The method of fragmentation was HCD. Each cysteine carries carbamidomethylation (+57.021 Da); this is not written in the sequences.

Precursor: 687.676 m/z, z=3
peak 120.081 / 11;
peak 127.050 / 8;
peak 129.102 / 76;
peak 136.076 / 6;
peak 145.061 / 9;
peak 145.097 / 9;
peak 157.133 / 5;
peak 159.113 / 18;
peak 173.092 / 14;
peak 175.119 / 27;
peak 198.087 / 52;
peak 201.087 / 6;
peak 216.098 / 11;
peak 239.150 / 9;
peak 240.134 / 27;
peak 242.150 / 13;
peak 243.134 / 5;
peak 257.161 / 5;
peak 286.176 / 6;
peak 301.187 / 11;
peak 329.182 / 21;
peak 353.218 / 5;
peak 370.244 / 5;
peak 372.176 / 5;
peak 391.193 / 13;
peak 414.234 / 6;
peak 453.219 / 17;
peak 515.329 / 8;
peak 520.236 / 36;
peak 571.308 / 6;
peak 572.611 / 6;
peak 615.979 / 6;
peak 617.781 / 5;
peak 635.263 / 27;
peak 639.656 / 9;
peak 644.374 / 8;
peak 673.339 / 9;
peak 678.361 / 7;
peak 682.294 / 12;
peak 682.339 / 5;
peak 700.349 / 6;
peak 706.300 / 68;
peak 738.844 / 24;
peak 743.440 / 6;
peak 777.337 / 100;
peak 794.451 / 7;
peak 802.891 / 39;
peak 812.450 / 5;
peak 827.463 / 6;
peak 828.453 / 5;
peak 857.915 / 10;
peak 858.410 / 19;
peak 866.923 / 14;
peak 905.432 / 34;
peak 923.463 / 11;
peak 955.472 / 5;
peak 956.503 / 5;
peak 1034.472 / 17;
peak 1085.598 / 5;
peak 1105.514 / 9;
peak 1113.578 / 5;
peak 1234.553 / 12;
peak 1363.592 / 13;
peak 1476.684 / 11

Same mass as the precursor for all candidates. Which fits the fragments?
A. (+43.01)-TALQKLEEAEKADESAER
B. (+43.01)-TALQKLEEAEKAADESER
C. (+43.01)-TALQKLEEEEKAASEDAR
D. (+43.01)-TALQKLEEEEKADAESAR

Answer: B
Matching b and y ions: 23 for A, 25 for B, 17 for C and 17 for D.

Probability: 99%
Identified fragments:
  145.061 b1
  173.092 internal EA-CO
  175.119 y1
  198.087 b2-H2O
  201.087 internal EA
  216.098 b2
  242.150 internal LQ
  243.134 internal LE
  257.161 internal QK
  301.187 a3
  329.182 b3
  370.244 internal LQK
  372.176 internal LEE
  391.193 y3
  414.234 b7^2
  453.219 y8^2
  520.236 y4
  615.979 y16^3
  617.781 y11^2
  635.263 y5
  639.656 y17^3
  678.361 b12^2
  706.300 y6
  738.844 y13^2
  777.337 y7
  802.891 y14^2
  827.463 b7
  857.915 y15-H2O^2
  858.410 y15-NH3^2
  866.923 y15^2
  905.432 y8
  923.463 y16^2
  956.503 b8
  1034.472 y9
  1105.514 y10
  1234.553 y11
  1363.592 y12
  1476.684 y13